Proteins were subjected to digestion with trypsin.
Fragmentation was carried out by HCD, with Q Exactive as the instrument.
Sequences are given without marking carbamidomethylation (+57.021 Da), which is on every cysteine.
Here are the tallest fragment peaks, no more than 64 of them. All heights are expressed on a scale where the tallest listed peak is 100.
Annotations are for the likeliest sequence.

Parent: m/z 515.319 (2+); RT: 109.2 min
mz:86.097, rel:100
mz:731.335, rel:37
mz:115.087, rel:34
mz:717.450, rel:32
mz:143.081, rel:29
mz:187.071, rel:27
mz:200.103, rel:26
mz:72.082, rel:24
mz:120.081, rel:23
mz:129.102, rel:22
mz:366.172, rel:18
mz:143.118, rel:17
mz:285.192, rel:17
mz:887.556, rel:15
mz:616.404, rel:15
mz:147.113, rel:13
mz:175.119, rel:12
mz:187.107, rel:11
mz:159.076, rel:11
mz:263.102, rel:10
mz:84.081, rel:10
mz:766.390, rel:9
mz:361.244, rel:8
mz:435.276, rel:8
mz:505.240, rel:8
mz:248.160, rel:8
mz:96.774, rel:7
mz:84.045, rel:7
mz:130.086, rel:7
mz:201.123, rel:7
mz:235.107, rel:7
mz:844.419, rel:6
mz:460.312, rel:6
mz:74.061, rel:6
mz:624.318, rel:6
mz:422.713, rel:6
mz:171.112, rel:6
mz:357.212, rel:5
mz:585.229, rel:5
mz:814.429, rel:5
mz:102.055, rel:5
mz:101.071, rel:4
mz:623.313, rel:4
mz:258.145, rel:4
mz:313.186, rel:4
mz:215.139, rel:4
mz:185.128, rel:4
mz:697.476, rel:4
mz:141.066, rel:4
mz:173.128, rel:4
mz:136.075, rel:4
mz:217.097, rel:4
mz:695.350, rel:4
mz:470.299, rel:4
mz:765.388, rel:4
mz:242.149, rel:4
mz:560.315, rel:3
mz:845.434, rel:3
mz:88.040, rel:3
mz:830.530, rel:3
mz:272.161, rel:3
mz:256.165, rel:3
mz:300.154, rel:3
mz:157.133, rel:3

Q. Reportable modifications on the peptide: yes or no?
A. No modification to report.

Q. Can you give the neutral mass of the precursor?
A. Neutral mass: 1028.623 Da; formula: (m/z − 1.00728) × 2.

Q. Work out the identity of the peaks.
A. y1 = 147.113 | y2 = 248.160 | y3 = 361.244 | y4 = 460.312 | y6 = 616.404 | y7 = 717.450 | y8 = 830.530 | y9 = 887.556 | b2 = 143.081 | b3 = 200.103 | b4 = 313.186 | y1-H2O = 129.102 | y1-NH3 = 130.086 | y9-H2O^2 = 435.276 | a2 = 115.087 | a4 = 285.192 | int(TG-H2O) = 141.066 | int(GL-CO) = 143.118 | int(TG) = 159.076 | int(GL) = 171.112 | int(LT) = 215.139 | int(AGL) = 242.149 | int(GVV) = 256.165 | int(TGV) = 258.145 | int(GLT) = 272.161 | int(TGVV) = 357.212 | V immonium = 72.082 | T immonium = 74.061 | K-NH3 immonium = 84.081 | L/I immonium = 86.097

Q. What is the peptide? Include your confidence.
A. AAGLTGVVITK (confident)
Apparently also in the isolation window: GELPEGWDK, charge 2, m/z 515.75; its peaks: b2 = 187.071 | b3 = 300.154 | y4 = 505.240 | y6 = 731.335 | y7 = 844.419